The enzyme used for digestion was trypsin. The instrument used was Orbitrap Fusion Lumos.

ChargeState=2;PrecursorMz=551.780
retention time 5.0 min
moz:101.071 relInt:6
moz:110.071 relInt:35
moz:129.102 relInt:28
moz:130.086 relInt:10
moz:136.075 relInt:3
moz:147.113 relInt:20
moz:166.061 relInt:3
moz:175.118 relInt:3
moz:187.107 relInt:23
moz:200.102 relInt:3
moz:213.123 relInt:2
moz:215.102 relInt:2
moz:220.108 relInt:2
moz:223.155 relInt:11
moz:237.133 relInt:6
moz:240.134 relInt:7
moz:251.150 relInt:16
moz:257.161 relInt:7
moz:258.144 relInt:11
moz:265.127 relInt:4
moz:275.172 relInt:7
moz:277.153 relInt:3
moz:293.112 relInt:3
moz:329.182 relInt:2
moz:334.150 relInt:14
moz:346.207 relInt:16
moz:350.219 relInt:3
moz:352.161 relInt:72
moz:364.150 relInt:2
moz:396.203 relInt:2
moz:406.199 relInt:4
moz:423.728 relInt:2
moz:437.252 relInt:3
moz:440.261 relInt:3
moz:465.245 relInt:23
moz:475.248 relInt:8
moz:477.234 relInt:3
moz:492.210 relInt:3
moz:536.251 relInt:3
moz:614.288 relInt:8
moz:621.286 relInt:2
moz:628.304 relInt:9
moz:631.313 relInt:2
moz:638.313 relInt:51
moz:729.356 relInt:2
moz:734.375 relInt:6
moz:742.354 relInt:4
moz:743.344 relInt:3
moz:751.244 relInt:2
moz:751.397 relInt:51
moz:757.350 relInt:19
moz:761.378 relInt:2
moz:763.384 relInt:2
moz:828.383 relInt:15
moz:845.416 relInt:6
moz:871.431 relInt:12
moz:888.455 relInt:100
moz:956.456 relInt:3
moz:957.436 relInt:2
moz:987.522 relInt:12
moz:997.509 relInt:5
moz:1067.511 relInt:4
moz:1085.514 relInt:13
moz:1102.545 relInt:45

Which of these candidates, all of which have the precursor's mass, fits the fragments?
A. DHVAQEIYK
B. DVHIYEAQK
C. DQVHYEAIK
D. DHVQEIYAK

Choose B, DVHIYEAQK.

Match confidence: 99%
Identified fragments: 101.07 -> Q immonium, 110.07 -> H immonium, 129.10 -> y1-H2O, 130.09 -> y1-NH3, 136.08 -> Y immonium, 147.11 -> y1, 187.11 -> a2, 200.10 -> int(AQ), 215.10 -> b2, 223.16 -> int(HI-CO), 237.13 -> int(VH), 251.15 -> int(HI), 257.16 -> y2-H2O, 258.14 -> y2-NH3, 275.17 -> y2, 277.15 -> int(IY), 293.11 -> int(YE), 329.18 -> y3-NH3, 334.15 -> b3-H2O, 346.21 -> y3, 350.22 -> int(VHI), 352.16 -> b3, 364.15 -> int(YEA), 406.20 -> int(IYE), 437.25 -> a4, 465.25 -> b4, 475.25 -> y4, 477.23 -> int(IYEA), 492.21 -> int(YEAQ), 621.29 -> y5-NH3, 628.30 -> b5, 638.31 -> y5, 729.36 -> a6, 734.38 -> y6-NH3, 751.40 -> y6, 757.35 -> b6, 828.38 -> b7, 871.43 -> y7-NH3, 888.46 -> y7, 987.52 -> y8, 1102.55 -> precursor